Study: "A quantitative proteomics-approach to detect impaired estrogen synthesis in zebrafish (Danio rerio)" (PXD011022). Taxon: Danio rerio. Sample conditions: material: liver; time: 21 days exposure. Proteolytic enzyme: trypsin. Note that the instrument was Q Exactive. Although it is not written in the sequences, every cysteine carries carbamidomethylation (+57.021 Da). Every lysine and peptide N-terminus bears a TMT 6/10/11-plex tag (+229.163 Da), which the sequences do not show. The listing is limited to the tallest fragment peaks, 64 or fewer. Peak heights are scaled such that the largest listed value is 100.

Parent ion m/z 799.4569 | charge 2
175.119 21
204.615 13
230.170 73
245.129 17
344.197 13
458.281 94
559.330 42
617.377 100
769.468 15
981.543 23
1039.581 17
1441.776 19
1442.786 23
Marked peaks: y1 (175.12), intact tag (230.17), int. PF (245.13), int. VPF (344.20), b2 (458.28), b3 (559.33), y5 (617.38), b5 (769.47), b7 (981.54), y9 (1039.58)
Best candidate: LDTPLPDVPFVR
Certainty: fairly confident, 90%
Modified residues: only the fixed ones
Molecular formula: C72[13C]4H121N16[15N]O20
Theoretical neutral mass: 1596.9078 Da
Precursor mass error: -5.4 ppm
Intensity explained: 88%
Cleavages seen: 5 of 11
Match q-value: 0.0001
Source protein: Cytochrome c oxidase subunit 4 (cox4i1l, F1R6I1)
Position in protein: 47-58
Organism: Danio rerio
Observed mass: 1596.899 Da
Stretches of unproven order: L1-D2, P4-L5, P6-D7, V8-V11